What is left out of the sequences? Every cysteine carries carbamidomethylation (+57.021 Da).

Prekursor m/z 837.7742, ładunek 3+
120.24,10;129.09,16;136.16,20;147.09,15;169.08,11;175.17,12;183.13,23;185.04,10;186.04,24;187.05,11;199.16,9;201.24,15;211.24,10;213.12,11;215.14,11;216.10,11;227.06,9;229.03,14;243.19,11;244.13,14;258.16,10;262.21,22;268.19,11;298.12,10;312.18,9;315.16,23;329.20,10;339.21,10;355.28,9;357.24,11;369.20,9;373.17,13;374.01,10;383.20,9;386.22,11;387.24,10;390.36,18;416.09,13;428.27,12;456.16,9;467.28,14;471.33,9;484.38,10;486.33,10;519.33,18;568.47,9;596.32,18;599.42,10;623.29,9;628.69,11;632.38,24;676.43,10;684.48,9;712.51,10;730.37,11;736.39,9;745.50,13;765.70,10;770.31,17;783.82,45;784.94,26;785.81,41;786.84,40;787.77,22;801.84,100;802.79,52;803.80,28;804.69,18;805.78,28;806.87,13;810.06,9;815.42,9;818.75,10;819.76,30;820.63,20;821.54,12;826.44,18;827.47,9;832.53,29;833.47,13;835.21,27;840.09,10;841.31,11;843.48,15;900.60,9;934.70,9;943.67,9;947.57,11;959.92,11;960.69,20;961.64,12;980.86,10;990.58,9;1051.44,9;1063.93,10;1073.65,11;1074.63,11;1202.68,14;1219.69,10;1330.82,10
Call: ANELSSQLPLGAQELQSILEQDK
ID confidence: 99%
Other possibilities: none
Modified residues: none; Monoisotopic mass: 2510.2864 Da; Share of listed intensity explained: 20%; Backbone bonds with an ion: 15 of 22; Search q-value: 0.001; Source protein: Titin (TTN, Q8WZ42); Residues whose order the peaks leave open: A1-E3, S5-Q7, P9-A12
Fragment matches: 147.09 [y1], 262.21 [y2], 390.36 [y3], 519.33 [y4], 632.38 [y5], 745.50 [y6], 832.53 [y7], 960.69 [y8], 1073.65 [y9], 1202.68 [y10], 1330.82 [y11], 835.21 [y15(2+)], 315.16 [b3], 428.27 [b4], 730.37 [b7], 843.48 [b8], 298.12 [b3-NH3], 833.47 [y7 iso1], 961.64 [y8 iso1]

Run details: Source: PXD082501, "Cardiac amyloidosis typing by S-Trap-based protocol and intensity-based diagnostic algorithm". This one is from Homo sapiens. Congo-red-stained endomyocardial biopsy sections; amyloid-rich areas laser-capture microdissected; S-Trap trypsin digestion; label-free nanoLC-MS/MS on Orbitrap Fusion. Sample details: material: endomyocardial biopsy, amyloid-rich microdissected area; clinical group: cardiac amyloidosis; extract: S-Trap tryptic digest. Digestion protease: trypsin. Acquisition: HCD on Orbitrap Fusion. Fragment m/z values are accurate only to about 0.5.